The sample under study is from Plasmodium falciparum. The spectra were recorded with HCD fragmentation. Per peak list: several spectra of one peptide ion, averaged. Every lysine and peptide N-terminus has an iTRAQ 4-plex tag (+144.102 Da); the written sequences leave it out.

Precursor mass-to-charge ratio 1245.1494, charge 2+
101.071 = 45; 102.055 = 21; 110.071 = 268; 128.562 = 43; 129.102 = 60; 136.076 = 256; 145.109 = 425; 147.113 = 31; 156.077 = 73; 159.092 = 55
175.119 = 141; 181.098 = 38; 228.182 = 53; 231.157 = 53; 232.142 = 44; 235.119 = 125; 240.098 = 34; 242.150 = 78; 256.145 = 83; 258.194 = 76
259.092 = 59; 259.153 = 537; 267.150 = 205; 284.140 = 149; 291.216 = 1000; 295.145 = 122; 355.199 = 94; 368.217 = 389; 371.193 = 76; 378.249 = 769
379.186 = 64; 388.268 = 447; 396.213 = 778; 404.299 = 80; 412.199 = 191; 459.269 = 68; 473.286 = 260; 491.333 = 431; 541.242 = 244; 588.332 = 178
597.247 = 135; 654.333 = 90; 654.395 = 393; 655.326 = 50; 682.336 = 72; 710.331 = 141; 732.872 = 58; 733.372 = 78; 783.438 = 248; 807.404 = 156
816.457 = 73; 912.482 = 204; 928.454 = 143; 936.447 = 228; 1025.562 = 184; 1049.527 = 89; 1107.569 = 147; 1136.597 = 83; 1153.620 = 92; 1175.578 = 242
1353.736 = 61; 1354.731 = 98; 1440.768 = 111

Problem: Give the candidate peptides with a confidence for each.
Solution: NHPWQEISSLQLEEYLSK
Assignment confidence: 99%

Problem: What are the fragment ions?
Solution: 101.071 is imm. Q, 102.055 is imm. E, 110.071 is imm. H, 136.076 is imm. Y, 145.109 is cleaved tag, 159.092 is imm. W, 231.157 is a1, 235.119 is internal HP, 242.150 is internal LQ, 256.145 is internal PW-CO, 259.092 is internal EE, 259.153 is b1, 284.140 is internal PW, 291.216 is y1, 368.217 is a2, 371.193 is internal QEI, 378.249 is y2, 379.186 is b2-NH3, 396.213 is b2, 412.199 is internal PWQ, 491.333 is y3, 541.242 is internal PWQE, 654.333 is internal PWQEI, 654.395 is y4, 655.326 is internal PWQEI isotope, 732.872 is b11^2, 733.372 is b11^2 isotope, 783.438 is y5, 807.404 is b5, 912.482 is y6, 936.447 is b6, 1025.562 is y7, 1049.527 is b7, 1107.569 is y17-NH3^2, 1153.620 is y8, 1353.736 is y10, 1354.731 is y10 isotope, 1440.768 is y11

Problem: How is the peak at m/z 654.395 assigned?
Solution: m/z 654.395 is labelled y4, which refers to the last 4 residues (YLSK), charge 1+.

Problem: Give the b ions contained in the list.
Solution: b1, b2, b5, b6, b7 and b11.

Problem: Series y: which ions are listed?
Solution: y1, y2, y3, y4, y5, y6, y7, y8, y10 and y11.